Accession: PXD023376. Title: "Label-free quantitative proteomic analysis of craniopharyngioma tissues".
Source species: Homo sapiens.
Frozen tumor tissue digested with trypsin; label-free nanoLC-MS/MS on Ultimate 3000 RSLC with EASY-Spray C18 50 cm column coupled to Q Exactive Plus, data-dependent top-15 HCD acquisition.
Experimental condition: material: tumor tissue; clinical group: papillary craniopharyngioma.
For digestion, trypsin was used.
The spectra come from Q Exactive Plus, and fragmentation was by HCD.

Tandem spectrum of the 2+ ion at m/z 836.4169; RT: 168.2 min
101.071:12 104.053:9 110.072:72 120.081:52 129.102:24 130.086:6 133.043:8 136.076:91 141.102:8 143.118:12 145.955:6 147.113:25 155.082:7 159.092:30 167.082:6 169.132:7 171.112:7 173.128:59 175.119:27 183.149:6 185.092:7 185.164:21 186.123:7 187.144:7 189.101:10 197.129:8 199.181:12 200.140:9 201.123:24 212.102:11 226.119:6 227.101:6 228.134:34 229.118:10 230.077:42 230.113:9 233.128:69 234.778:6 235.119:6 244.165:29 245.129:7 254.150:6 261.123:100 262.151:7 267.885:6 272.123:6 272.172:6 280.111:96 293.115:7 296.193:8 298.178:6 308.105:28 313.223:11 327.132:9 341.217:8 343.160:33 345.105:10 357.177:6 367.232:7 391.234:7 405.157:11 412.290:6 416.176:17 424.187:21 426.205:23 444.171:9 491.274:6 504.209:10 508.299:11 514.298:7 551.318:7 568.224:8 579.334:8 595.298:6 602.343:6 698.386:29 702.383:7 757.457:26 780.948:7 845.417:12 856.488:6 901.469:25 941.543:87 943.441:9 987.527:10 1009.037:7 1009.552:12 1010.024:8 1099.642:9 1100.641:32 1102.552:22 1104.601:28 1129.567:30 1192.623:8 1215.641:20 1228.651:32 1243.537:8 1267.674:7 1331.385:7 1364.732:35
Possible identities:
1. C(+57.02)FPYYPSPGVLFPK	0.99
Theoretical neutral mass: 1670.8167 Da; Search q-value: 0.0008; Protein's organism: Homo sapiens; Precursor neutral mass: 1670.819 Da; Specificity: one end was not made by the enzyme; Order not shown by the fragments: C1-F2, P6-S7, P8-L11
Peak identities:
- 280.111: a2+
- 136.076: immonium Y
- 941.543: y9+
- 120.081: immonium F
- 1364.732: y12+
- 244.165: y2+
- 1104.601: y10+
- 308.105: b2+
- 757.457: y7+
- 147.113: y1+
- 129.102: y1-H2O+
- 424.187: internal PYY
- 405.157: b3+
- 133.043: a1+
- 568.224: b4+
- 391.234: y3+
- 551.318: internal PSPGVL
- 367.232: internal PGVL
- 514.298: internal PGVLF
- 1267.674: y11+
- 254.150: internal PGV
- 130.086: y1-NH3+